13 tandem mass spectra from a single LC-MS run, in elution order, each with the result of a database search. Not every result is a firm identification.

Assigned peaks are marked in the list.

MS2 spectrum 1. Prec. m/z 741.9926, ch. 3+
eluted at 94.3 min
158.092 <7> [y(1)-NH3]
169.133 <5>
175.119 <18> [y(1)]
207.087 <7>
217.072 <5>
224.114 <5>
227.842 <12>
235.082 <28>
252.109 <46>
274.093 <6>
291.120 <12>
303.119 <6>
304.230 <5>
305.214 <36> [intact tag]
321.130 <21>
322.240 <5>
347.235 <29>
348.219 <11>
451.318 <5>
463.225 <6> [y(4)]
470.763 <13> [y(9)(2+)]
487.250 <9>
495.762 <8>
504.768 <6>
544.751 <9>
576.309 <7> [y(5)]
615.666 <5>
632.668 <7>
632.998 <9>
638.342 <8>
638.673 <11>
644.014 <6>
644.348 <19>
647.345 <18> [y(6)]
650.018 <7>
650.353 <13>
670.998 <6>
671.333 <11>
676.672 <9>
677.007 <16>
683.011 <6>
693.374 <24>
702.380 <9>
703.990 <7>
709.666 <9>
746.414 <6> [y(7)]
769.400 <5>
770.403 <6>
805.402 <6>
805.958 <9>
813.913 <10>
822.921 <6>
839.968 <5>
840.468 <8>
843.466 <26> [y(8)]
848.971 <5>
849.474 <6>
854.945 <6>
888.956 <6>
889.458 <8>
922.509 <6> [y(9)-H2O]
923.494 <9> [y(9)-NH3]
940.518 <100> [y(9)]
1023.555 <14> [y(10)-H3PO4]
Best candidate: (tmtpro)-NHS(ph)GS(ph)RT(ph)PPVALNSSR
Confidence: about even
Could also be: nothing close

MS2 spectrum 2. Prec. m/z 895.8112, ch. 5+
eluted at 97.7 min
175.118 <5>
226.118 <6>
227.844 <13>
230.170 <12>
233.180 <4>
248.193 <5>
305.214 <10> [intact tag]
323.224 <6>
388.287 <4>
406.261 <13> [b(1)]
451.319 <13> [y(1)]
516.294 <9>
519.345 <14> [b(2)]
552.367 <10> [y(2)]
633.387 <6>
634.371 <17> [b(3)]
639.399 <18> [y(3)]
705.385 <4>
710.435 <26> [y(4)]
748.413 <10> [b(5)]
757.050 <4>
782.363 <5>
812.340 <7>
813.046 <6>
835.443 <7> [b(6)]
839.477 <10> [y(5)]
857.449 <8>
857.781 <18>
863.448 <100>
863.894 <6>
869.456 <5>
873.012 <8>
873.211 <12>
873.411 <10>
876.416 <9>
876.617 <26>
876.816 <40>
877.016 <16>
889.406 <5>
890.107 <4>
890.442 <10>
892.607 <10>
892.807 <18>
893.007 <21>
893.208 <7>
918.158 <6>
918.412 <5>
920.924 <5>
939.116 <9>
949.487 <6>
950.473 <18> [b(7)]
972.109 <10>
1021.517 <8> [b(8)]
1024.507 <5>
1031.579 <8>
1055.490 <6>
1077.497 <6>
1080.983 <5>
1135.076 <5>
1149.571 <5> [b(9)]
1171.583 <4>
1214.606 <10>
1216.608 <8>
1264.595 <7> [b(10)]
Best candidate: (tmtpro)-TLN(deam)GGSDAQDGNQPQHNGES(ph)NEDSK(tmtpro)DNHEASTK(tmtpro)
Confidence: highly likely
Could also be: nothing close
Intensity explained: 26%
Order taken from the database: G11-H28

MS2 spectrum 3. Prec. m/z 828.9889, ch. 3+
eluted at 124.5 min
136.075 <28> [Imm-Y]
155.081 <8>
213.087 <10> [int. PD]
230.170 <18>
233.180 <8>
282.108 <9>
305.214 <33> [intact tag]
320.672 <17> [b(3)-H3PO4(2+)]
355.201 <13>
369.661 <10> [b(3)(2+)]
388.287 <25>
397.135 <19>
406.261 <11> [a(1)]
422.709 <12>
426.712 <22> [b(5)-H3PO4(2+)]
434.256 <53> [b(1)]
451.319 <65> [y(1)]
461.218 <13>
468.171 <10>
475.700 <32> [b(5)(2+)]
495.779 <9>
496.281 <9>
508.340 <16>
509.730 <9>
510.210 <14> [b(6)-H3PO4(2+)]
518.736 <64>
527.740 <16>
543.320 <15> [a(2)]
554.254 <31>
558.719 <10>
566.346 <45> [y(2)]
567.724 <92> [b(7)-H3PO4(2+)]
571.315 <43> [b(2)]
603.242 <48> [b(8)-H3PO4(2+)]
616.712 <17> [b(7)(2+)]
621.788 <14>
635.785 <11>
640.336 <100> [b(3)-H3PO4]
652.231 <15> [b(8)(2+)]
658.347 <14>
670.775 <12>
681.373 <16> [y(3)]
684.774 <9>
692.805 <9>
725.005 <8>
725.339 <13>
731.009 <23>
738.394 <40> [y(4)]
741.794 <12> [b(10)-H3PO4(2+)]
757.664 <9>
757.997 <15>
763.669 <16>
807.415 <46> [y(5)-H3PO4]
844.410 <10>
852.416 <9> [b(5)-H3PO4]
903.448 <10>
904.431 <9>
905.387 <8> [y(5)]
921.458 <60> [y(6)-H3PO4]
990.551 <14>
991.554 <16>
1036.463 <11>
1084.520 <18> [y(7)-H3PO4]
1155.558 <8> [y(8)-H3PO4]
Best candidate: (tmtpro)-EHS(ph)PDS(ph)DAYNS(ph)GDDK(tmtpro)
Confidence: almost certain
Could also be: nothing close
Intensity explained: 63%
Order taken from the database: P4-D5, S6-D7, Y9-N10

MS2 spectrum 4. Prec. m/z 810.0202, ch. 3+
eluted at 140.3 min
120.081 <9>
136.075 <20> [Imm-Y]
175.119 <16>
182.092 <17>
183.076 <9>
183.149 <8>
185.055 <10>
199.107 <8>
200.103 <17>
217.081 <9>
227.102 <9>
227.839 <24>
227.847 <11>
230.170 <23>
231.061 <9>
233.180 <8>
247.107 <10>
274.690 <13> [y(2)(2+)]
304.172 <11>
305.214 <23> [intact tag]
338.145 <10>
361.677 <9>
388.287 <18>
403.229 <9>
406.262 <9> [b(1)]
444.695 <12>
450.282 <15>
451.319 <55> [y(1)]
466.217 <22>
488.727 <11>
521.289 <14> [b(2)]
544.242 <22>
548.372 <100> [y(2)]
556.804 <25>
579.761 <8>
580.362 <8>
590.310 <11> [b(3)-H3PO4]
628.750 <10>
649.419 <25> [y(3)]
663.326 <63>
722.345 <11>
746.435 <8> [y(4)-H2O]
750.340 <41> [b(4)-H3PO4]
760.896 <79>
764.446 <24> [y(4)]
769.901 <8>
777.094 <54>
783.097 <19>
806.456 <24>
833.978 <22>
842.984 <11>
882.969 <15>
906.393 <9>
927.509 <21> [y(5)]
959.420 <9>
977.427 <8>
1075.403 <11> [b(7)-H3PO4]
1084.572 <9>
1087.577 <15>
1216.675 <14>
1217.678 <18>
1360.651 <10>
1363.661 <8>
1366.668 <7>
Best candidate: (tmtpro)-TDS(ph)C(cam)SS(ph)AQAQYDTPK(tmtpro) at M+1
Confidence: about even
Could also be: (tmtpro)-TDS(ph)C(cam)S(ph)SAQAQYDTPK(tmtpro) at M+1 - less likely; (tmtpro)-TDSC(cam)S(ph)S(ph)AQAQYDTPK(tmtpro) at M+1 - less likely

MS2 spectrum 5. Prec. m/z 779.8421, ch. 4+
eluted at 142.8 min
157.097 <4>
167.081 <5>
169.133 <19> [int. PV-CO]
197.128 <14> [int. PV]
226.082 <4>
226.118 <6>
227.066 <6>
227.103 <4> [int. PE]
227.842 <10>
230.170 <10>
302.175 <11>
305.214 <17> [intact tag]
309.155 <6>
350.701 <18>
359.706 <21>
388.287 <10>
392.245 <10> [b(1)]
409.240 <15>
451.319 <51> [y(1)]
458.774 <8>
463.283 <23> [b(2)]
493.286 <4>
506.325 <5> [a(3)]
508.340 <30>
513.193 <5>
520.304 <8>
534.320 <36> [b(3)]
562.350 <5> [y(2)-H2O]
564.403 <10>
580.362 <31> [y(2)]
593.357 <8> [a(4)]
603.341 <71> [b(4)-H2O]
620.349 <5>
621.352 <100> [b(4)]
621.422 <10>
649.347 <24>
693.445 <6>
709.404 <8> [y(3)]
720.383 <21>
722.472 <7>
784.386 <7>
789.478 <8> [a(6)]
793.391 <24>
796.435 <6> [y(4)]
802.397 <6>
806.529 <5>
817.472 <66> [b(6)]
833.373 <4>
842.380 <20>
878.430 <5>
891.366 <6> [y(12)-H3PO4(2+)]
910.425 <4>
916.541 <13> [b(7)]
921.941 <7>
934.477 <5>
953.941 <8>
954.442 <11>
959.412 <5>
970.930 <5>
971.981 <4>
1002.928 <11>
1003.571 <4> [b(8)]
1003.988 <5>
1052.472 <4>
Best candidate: (tmtpro)-SAASPVVSSM(ox)PERAS(ph)ES(ph)S(ph)SEEK(tmtpro)
Confidence: about even
Could also be: (tmtpro)-SAASPVVSS(ph)M(ox)PERASES(ph)S(ph)SEEK(tmtpro) - less likely; (tmtpro)-SAASPVVSS(ph)M(ox)PERAS(ph)ES(ph)SSEEK(tmtpro) - less likely; (tmtpro)-SAASPVVSS(ph)M(ox)PERAS(ph)ESS(ph)SEEK(tmtpro) - less likely

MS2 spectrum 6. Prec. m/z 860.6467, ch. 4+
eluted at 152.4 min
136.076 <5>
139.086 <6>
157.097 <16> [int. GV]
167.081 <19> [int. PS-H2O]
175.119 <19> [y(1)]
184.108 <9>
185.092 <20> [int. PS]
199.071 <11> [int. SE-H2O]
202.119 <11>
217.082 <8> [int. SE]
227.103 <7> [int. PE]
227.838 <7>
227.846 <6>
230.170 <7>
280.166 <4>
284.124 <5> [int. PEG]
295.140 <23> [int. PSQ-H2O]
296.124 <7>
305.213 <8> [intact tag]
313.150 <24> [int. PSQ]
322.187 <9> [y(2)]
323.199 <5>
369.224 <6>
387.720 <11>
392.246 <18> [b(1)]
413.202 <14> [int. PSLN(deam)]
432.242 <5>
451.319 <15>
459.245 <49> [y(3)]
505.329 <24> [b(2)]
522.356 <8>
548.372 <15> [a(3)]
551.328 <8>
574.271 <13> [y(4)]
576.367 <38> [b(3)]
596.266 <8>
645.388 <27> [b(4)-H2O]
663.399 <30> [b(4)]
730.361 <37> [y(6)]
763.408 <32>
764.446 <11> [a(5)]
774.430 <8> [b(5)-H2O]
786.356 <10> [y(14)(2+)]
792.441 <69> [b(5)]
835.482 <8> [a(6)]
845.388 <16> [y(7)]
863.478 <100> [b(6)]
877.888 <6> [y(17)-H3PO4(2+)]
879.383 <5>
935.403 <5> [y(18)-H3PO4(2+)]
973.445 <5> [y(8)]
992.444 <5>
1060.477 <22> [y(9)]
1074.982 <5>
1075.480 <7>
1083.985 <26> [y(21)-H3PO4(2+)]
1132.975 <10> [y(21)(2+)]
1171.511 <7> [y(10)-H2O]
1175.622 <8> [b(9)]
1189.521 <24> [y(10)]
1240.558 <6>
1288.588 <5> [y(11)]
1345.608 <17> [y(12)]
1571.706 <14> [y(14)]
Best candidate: (tmtpro)-SLASEAPSQPSLN(deam)GGS(ph)PEGVESQDGVDHFR
Confidence: highly likely
Could also be: nothing close
Intensity explained: 81%
Order taken from the database: P7-Q9, P10-S16, P17-E18, G25-V26

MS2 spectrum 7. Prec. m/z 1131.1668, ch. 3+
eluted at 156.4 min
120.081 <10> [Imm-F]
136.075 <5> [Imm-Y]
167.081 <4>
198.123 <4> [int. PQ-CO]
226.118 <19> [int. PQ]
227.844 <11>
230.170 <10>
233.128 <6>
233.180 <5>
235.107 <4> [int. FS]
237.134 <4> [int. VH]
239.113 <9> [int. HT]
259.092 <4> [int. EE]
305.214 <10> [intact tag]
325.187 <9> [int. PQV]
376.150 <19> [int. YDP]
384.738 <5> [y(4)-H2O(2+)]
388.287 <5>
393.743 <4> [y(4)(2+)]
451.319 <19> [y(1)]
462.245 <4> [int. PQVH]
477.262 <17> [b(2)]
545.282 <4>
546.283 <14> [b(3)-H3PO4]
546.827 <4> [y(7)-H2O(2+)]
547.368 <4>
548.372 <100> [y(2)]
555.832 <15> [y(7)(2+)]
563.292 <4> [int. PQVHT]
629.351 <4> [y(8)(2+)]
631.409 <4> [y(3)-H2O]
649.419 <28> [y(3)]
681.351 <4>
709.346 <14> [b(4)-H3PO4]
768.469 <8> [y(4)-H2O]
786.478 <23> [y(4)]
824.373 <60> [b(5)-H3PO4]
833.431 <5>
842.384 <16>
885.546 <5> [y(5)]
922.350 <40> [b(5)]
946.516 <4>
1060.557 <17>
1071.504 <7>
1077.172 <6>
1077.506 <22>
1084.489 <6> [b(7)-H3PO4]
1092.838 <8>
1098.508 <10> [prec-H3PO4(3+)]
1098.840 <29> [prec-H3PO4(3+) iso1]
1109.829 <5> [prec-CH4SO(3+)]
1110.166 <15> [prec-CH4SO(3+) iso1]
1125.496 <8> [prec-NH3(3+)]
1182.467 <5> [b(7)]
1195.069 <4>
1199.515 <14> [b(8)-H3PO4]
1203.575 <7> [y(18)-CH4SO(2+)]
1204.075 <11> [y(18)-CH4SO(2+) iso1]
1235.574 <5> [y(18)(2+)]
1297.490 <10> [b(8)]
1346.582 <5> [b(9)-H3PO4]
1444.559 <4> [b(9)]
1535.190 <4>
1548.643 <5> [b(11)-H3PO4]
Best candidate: (tmtpro)-GDS(ph)YDPYDFSDTEEEM(ox)PQVHTPK(tmtpro)
Confidence: almost certain
Could also be: nothing close
Intensity explained: 81%
Order taken from the database: G1-D2, S3-D5, P6-Y7, S10-E15, P17-Q18

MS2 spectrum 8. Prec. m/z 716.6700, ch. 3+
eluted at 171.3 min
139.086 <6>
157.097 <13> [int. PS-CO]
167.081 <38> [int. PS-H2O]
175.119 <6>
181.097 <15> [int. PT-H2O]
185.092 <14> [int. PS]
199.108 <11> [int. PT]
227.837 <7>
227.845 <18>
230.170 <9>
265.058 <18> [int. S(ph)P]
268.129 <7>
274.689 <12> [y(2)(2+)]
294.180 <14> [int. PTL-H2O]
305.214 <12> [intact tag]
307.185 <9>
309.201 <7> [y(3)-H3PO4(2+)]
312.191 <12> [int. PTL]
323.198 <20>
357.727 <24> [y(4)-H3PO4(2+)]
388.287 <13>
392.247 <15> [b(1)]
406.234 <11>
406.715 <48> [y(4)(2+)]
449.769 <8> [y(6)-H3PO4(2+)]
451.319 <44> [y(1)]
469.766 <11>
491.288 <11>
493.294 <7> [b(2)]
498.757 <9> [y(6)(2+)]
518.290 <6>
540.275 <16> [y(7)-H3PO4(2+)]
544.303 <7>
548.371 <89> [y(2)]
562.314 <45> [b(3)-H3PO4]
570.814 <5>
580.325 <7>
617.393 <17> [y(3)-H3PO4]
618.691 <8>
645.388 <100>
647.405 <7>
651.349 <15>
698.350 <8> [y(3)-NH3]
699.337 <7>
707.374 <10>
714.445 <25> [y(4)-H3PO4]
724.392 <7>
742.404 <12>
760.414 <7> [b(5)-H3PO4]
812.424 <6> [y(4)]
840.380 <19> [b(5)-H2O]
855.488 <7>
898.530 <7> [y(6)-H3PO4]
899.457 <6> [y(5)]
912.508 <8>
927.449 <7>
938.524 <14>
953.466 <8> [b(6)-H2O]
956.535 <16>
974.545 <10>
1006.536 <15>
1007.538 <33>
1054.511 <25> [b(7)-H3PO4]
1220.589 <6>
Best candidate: (tmtpro)-STS(ph)PTLT(ph)PSPS(ph)PK(tmtpro)
Confidence: highly likely
Could also be: (tmtpro)-STSPT(ph)LT(ph)PSPS(ph)PK(tmtpro) - less likely
Intensity explained: 58%
Order taken from the database: S3-T7, P10-S11

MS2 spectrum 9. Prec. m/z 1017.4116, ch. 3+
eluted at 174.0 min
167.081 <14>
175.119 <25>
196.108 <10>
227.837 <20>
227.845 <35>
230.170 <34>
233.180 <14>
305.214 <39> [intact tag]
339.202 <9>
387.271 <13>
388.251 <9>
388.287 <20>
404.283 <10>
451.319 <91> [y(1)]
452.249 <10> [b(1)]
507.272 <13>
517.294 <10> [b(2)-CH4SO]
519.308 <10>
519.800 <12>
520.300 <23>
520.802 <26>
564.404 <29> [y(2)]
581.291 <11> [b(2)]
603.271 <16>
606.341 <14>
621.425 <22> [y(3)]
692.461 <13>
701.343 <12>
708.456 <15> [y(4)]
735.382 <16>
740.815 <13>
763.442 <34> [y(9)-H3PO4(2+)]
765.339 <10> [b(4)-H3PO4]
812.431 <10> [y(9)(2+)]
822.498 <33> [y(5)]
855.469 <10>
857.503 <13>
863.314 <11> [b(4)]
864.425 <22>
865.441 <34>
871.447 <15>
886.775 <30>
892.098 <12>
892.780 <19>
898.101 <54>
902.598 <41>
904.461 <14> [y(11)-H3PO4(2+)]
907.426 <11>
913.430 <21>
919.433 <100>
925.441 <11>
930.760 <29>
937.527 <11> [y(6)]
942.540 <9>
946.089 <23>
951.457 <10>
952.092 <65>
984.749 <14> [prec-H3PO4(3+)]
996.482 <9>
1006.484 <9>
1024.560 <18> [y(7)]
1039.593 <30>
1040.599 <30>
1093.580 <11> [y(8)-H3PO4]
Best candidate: (tmtpro)-M(ox)ES(ph)DS(ph)DS(ph)DK(tmtpro)S(ph)SDNSGLK(tmtpro)
Confidence: highly likely
Could also be: (tmtpro)-M(ox)ES(ph)DS(ph)DS(ph)DK(tmtpro)SS(ph)DNSGLK(tmtpro) - less likely
Intensity explained: 28%
Order taken from the database: S3-D4, S5-D8, K9-S10

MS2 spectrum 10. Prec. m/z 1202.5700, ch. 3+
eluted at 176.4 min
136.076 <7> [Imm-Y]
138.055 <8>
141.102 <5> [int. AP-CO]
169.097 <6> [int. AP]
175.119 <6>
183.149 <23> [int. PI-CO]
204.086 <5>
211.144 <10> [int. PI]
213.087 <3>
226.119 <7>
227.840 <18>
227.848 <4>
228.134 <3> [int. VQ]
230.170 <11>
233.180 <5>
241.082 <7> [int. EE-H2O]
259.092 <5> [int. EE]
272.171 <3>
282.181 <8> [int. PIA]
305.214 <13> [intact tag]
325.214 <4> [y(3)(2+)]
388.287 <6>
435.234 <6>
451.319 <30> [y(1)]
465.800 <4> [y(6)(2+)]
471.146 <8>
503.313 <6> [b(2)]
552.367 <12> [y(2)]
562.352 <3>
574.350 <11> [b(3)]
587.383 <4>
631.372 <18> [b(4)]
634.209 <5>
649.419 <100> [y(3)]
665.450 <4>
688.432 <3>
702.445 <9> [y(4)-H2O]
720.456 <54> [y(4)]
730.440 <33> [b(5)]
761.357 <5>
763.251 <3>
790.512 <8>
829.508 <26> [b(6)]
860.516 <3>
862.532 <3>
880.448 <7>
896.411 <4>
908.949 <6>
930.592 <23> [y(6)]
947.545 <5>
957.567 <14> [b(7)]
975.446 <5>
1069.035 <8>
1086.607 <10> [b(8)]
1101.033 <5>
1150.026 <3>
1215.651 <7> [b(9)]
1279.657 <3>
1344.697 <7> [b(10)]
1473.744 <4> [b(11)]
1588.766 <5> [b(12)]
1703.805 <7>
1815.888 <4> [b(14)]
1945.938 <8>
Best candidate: (tmtpro)-PTAGVVQEEEEDNLEYDS(ph)DGNPIAPTK(tmtpro)
Confidence: highly likely
Could also be: (tmtpro)-PTAGVVQEEEEDNLEY(ph)DSDGNPIAPTK(tmtpro) - less likely
Intensity explained: 71%
Order taken from the database: P1-T2, N13-L14, E15-N21, P22-I23

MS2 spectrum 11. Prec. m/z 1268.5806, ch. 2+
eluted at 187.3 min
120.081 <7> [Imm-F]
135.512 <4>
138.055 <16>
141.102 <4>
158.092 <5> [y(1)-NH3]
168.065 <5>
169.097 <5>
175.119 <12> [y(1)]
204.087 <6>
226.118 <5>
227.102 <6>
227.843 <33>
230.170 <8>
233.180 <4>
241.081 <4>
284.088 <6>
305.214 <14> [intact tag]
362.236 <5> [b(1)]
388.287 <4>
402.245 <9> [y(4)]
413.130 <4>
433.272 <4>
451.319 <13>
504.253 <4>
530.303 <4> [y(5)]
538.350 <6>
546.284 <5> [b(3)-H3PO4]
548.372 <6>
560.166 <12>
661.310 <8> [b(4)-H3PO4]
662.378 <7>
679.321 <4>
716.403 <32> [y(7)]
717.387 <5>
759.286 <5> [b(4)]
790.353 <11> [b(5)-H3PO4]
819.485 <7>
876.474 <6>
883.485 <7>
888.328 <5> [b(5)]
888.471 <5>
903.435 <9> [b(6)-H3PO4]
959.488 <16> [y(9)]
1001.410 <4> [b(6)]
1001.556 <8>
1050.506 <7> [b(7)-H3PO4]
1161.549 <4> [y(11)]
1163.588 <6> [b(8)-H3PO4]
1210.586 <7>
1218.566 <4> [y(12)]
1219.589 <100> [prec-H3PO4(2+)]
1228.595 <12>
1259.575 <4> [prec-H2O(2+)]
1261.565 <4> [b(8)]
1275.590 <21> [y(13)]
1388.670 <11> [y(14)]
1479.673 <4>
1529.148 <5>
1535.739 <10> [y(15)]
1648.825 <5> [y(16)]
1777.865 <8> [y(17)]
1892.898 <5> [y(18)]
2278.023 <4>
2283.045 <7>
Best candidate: (tmtpro)-GS(ph)DDELFLGGSN(deam)QDSVQGLGR
Confidence: highly likely
Could also be: nothing close
Intensity explained: 58%
Order taken from the database: S2-D3, S11-N12, Q13-D14, S15-V16, G18-G20

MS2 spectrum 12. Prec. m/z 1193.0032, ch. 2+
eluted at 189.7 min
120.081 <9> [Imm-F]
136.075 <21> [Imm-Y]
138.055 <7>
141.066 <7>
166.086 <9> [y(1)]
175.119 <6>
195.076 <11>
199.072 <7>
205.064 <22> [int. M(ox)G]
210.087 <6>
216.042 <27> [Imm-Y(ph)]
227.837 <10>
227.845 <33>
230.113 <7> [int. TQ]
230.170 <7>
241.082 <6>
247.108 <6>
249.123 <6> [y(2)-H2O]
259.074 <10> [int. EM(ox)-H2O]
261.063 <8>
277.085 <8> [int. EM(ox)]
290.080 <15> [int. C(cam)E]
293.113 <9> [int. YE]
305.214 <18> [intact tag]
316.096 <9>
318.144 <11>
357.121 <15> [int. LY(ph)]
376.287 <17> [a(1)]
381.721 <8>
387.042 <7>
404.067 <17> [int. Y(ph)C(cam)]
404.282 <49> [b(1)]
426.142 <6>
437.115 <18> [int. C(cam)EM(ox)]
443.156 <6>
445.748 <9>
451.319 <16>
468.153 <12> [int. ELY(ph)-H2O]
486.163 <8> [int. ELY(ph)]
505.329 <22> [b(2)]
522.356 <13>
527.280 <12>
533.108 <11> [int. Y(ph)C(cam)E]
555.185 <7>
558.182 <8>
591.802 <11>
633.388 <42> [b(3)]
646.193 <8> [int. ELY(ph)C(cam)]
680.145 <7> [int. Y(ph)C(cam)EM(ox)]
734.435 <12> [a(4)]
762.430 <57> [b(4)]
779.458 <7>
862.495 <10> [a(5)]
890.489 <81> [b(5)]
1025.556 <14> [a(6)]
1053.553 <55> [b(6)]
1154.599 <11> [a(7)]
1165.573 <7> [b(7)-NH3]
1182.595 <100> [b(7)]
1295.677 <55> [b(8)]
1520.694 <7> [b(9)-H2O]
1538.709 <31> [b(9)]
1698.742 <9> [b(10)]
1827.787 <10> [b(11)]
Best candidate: (tmtpro)-VTQEQYELY(ph)C(cam)EM(ox)GSTF
Confidence: almost certain
Could also be: nothing close
Intensity explained: 78%
Order taken from the database: M12-T15

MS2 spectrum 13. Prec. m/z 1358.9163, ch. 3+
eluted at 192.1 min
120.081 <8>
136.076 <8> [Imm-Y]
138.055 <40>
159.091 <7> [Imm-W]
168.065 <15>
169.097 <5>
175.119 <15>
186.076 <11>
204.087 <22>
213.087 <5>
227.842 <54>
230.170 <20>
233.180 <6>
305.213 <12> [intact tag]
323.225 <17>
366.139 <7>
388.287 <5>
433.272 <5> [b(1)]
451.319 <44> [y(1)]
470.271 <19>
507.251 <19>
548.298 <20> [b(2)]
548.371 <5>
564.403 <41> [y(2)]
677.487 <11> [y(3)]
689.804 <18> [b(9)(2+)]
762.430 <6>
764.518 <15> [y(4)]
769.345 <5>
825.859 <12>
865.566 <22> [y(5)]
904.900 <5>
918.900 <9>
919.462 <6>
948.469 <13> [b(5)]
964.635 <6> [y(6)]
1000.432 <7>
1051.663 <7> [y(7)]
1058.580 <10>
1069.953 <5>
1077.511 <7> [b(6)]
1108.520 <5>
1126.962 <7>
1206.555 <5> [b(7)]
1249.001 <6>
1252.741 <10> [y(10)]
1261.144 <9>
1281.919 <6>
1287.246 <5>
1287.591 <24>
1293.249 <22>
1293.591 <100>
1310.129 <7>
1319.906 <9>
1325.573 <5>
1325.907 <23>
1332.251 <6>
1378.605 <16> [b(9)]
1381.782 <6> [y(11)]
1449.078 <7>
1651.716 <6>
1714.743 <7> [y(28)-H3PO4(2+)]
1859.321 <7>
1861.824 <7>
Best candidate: (tmtpro)-QDREN(deam)EEGDT(ph)GNWY(ph)SSDEDEGGSSVTSILK(tmtpro) at M+1
Confidence: highly likely
Could also be: nothing close
Intensity explained: 32%
Order taken from the database: R3-N5, G8-D9, T10-D19, G21-S23

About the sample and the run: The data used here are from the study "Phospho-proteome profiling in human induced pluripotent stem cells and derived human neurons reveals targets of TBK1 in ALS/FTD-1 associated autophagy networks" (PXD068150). The sample is from Homo sapiens. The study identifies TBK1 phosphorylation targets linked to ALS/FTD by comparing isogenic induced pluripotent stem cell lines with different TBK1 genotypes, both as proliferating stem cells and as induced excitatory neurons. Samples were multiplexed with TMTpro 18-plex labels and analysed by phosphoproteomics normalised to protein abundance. Sample details: method: TMTpro 18-plex, Orbitrap HCD MS2. Proteolysis was carried out with trypsin. Peptide fragmentation: HCD.